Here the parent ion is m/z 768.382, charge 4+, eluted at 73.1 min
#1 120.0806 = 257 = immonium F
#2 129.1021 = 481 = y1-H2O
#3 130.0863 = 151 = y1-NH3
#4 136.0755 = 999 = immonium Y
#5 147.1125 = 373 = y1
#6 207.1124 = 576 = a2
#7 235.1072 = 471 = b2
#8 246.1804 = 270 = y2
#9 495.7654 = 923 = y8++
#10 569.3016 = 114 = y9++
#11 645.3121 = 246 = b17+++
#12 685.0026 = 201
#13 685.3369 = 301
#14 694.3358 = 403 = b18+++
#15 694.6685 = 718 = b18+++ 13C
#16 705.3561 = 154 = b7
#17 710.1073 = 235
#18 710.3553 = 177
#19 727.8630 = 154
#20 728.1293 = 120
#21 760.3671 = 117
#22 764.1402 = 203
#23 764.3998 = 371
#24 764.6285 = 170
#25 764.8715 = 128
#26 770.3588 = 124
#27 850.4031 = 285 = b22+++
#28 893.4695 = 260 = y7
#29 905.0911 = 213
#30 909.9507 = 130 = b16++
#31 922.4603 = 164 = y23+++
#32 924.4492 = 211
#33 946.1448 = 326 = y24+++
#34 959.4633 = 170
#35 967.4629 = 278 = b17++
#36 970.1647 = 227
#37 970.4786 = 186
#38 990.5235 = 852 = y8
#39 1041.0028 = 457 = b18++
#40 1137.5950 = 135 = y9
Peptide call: YAAGVKDMLDRHFKGEDFPEQNYIVK
How sure: highly likely
Alternative assignments: nothing close
PTMs: none
Elemental formula: C139H208N36O41S
Monoisotopic mass: 3069.5018 Da
Matched intensity: 73%
Cleavages seen: 10 of 25

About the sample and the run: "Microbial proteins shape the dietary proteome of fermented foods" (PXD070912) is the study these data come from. The sample: material: tempeh; extract: SDS lysate, S-Trap tryptic peptides. Proteolysis was carried out with trypsin. Acquired on Orbitrap Exploris 480 with HCD.